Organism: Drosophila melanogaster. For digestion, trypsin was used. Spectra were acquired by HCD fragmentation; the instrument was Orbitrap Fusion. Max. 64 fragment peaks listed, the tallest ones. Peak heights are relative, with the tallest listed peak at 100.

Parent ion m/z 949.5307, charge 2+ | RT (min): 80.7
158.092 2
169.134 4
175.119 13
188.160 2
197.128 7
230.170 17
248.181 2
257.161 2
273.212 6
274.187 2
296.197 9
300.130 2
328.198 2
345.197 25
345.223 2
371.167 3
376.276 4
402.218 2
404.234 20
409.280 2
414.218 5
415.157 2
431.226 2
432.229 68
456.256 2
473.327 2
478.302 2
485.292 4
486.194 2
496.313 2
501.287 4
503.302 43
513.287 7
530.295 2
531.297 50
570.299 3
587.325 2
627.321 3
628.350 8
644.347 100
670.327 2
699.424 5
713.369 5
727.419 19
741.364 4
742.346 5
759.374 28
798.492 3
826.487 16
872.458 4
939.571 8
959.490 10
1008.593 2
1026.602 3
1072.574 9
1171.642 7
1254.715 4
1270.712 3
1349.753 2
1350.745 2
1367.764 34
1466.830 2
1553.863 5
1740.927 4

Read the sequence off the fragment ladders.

At charge 2+, a precursor m/z of 949.5307 gives a neutral mass of 1897.047 Da.

From a start of water plus a proton (19.018), the y ions read from the C-terminal end:
y1 175.119: +156.101 = R
y2 274.187: +99.068 = V
y3 345.223: +71.036 = A
y5 587.325: +242.102 = tentatively N + Q, order unknown
y6 644.347: +57.022 = G
y7 759.374: +115.027 = D
y8 872.458: +113.084 = L/I
y9 959.490: +87.032 = S
y10 1072.574: +113.084 = L/I
y11 1171.642: +99.068 = V
y12 1270.712: +99.070 = V
y13 1367.764: +97.052 = P
y14 1466.830: +99.066 = V
Going from the last y ion to the whole peptide (MH+): 431.22 = tentatively A + M, or C + V, or D + S, after taking off the terminal +229.16, order unknown

Starting from a proton (1.007), the b series reads from the N-terminus:
b1 345.197: +344.190 = D with the terminal +229.16
b2 432.229: +87.032 = S
b3 531.297: +99.068 = V
b4 628.350: +97.053 = P
b5 727.419: +99.069 = V
b6 826.487: +99.068 = V
b7 939.571: +113.084 = L/I
b8 1026.602: +87.031 = S
b10 1254.715: +228.113 = tentatively D + L/I, or E + V, or M + P, order unknown

Sequence with mass gaps: (+229.16)-DSVPVVLSLDG<242.102>AVR. Leu and Ile weigh the same, so both are written L.

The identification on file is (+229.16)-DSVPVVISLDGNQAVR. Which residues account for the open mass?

NQ weighs 242.102, for the gap of 242.102.
Its calculated mass is 1897.047 Da, and the precursor gives 1897.047.

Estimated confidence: 0.99
Marked peaks: 158.092 (y1-NH3), 169.134 (int. VP-CO), 175.119 (y1), 197.128 (int. VP), 230.170 (tag ion), 257.161 (y2-NH3), 274.187 (y2), 296.197 (int. VPV), 300.130 (int. GNQ), 328.198 (y3-NH3), 345.197 (b1), 345.223 (y3), 371.167 (int. GNQA), 404.234 (a2), 409.280 (int. PVVI), 414.218 (b2-H2O), 415.157 (int. DGNQ), 432.229 (b2), 456.256 (y4-NH3), 496.313 (int. PVVIS), 503.302 (a3), 513.287 (b3-H2O), 531.297 (b3), 570.299 (y5-NH3), 587.325 (y5), 627.321 (y6-NH3), 628.350 (b4), 644.347 (y6), 699.424 (a5), 727.419 (b5), 741.364 (y7-H2O), 742.346 (y7-NH3), 759.374 (y7), 798.492 (a6), 826.487 (b6), 872.458 (y8), 939.571 (b7), 959.490 (y9), 1008.593 (b8-H2O), 1026.602 (b8), 1072.574 (y10), 1171.642 (y11), 1254.715 (b10), 1270.712 (y12), 1349.753 (y13-H2O), 1350.745 (y13-NH3), 1367.764 (y13), 1466.830 (y14)